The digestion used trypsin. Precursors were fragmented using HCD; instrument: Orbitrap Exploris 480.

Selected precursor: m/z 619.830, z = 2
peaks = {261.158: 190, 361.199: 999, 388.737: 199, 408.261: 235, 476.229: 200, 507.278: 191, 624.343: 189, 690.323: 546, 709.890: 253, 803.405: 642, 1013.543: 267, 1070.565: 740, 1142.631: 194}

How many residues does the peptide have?
It contains 11 residues.

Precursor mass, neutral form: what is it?
By the relation M = (m/z − 1.00728) × 2, M is 1237.645 Da.

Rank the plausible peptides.
PAGPIIVDDWR - confident

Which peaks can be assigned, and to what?
361.20: y2+
476.23: y3+
690.32: y5+
803.41: y6+
1013.54: y8+
507.28: y8++
1070.57: y9+